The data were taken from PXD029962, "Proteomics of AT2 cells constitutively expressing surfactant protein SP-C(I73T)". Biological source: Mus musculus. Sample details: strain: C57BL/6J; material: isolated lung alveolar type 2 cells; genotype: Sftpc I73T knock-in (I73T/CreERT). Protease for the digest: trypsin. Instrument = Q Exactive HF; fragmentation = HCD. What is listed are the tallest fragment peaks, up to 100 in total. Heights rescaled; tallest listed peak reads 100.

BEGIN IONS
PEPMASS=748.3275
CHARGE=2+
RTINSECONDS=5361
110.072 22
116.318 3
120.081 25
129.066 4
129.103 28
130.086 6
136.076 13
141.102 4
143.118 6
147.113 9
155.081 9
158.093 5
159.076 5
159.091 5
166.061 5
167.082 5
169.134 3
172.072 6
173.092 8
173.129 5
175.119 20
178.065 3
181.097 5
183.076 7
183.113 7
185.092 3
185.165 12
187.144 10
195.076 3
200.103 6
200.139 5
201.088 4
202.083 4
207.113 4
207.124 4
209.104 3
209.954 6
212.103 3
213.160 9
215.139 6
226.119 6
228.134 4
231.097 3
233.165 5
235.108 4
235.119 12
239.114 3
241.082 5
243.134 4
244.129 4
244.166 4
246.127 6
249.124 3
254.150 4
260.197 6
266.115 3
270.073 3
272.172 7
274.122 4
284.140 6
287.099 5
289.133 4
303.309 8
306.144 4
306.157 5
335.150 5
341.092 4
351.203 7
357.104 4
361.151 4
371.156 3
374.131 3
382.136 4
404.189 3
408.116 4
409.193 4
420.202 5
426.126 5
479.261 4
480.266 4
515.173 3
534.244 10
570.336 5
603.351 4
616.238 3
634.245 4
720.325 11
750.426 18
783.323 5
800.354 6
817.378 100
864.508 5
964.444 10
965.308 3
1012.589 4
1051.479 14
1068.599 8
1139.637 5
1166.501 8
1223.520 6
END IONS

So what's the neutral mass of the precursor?
1494.640 Da, found by subtracting 1.00728 from the m/z and multiplying the difference by 2.

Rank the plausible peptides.
ASNGDSFPWNNMR [secure]

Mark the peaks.
- Imm-F, 120.08
- y1-NH3, 158.09
- b2, 159.08
- Imm-W, 159.09
- y1, 175.12
- int NGD, 287.10
- y2-NH3, 289.13
- y2, 306.16
- int SNGD, 374.13
- y6^2+, 409.19
- y3, 420.20
- b6-NH3, 515.17
- y4, 534.24
- y5, 720.33
- y6-NH3, 800.35
- y6, 817.38
- y7, 964.44
- y8, 1051.48
- y9, 1166.50
- y10, 1223.52

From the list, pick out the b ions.
b2.